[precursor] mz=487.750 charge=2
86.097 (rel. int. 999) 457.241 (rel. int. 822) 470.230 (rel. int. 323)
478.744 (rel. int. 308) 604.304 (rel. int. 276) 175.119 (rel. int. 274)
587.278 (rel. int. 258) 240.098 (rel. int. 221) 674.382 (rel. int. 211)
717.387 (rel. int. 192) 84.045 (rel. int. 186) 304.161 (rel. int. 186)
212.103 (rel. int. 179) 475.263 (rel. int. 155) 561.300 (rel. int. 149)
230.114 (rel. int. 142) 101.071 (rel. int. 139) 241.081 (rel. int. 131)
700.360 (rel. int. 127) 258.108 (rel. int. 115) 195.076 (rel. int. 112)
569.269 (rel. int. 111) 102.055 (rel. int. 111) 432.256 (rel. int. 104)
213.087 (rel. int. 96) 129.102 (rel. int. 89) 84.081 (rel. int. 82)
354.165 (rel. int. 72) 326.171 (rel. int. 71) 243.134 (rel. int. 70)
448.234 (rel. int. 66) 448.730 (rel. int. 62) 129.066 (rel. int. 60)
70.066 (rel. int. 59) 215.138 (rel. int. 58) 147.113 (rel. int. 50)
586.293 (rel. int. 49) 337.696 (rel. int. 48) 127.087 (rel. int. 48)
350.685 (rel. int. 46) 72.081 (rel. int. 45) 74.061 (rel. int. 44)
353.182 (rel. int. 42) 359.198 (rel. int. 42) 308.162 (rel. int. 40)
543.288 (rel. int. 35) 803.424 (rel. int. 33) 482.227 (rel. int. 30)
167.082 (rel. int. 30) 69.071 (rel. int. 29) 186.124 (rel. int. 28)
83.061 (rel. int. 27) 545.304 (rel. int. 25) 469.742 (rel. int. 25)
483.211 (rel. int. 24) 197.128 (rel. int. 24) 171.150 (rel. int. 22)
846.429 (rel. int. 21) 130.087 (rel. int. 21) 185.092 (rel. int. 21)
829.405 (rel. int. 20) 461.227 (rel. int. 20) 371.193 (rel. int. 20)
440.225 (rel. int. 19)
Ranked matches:
#1 QEIEK(carb)ER (confidence 90%)
Mods: carbamylation on K5; Molecular formula: C39H67N13O16; Calculated mass: 973.4829 Da; Measured neutral mass: 973.485 Da; Order not fixed by the main ion series: none
Fragment matches:
86.097 (rel. int. 999)[immonium L/I] 457.241 (rel. int. 822)[none] 470.230 (rel. int. 323)[none]
478.744 (rel. int. 308)[p-H2O++] 604.304 (rel. int. 276)[y4] 175.119 (rel. int. 274)[y1]
587.278 (rel. int. 258)[y4-NH3] 240.098 (rel. int. 221)[b2-H2O] 674.382 (rel. int. 211)[none]
717.387 (rel. int. 192)[y5] 84.045 (rel. int. 186)[immonium E-H2O] 304.161 (rel. int. 186)[y2]
212.103 (rel. int. 179)[none] 475.263 (rel. int. 155)[y3] 561.300 (rel. int. 149)[none]
230.114 (rel. int. 142)[a2] 101.071 (rel. int. 139)[a1] 241.081 (rel. int. 131)[b2-NH3]
700.360 (rel. int. 127)[y5-NH3] 258.108 (rel. int. 115)[b2] 195.076 (rel. int. 112)[none]
569.269 (rel. int. 111)[none] 102.055 (rel. int. 111)[immonium E] 432.256 (rel. int. 104)[none]
213.087 (rel. int. 96)[none] 129.102 (rel. int. 89)[none] 84.081 (rel. int. 82)[none]
354.165 (rel. int. 72)[b3-NH3] 326.171 (rel. int. 71)[none] 243.134 (rel. int. 70)[internal-EI]
448.234 (rel. int. 66)[none] 448.730 (rel. int. 62)[none] 129.066 (rel. int. 60)[none]
70.066 (rel. int. 59)[none] 215.138 (rel. int. 58)[internal-EI-CO] 147.113 (rel. int. 50)[none]
586.293 (rel. int. 49)[y4-H2O] 337.696 (rel. int. 48)[none] 127.087 (rel. int. 48)[none]
350.685 (rel. int. 46)[y5-NH3++] 72.081 (rel. int. 45)[none] 74.061 (rel. int. 44)[none]
353.182 (rel. int. 42)[b3-H2O] 359.198 (rel. int. 42)[y5++] 308.162 (rel. int. 40)[none]
543.288 (rel. int. 35)[none] 803.424 (rel. int. 33)[none] 482.227 (rel. int. 30)[b4-H2O]
167.082 (rel. int. 30)[none] 69.071 (rel. int. 29)[none] 186.124 (rel. int. 28)[none]
83.061 (rel. int. 27)[none] 545.304 (rel. int. 25)[none] 469.742 (rel. int. 25)[none]
483.211 (rel. int. 24)[b4-NH3] 197.128 (rel. int. 24)[none] 171.150 (rel. int. 22)[none]
846.429 (rel. int. 21)[y6] 130.087 (rel. int. 21)[none] 185.092 (rel. int. 21)[none]
829.405 (rel. int. 20)[y6-NH3] 461.227 (rel. int. 20)[none] 371.193 (rel. int. 20)[b3]
440.225 (rel. int. 19)[none]

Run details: The sample was obtained from Homo sapiens. Conditions of this sample: treatment: bait: biotinylated LINC00955 RNA probe. Digestion protease: trypsin. Fragment spectra were generated by HCD and measured on Q Exactive HF.